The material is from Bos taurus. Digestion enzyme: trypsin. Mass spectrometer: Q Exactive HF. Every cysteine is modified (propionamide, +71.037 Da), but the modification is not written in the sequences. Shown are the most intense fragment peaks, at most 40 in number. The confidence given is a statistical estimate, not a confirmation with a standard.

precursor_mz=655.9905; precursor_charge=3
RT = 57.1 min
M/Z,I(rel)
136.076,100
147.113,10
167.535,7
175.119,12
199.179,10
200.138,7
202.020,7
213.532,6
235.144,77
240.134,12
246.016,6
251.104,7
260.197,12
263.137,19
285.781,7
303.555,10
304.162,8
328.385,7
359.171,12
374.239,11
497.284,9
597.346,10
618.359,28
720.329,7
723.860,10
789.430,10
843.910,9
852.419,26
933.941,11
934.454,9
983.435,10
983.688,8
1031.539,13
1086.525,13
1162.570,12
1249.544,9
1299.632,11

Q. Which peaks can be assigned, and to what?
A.
immonium Y	136.08
a2	235.14
y5	618.36
y15²⁺	852.42
b2	263.14
y9	1031.54
y2	260.20
y10	1162.57
NPF internal	359.17
y16²⁺	933.94
y11	1299.63
y3	374.24
y1	147.11
y7	789.43
y12²⁺	723.86
y15-NH3²⁺	843.91

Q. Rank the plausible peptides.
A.
1. VYGTVFHMNQGNPFNLK (99%)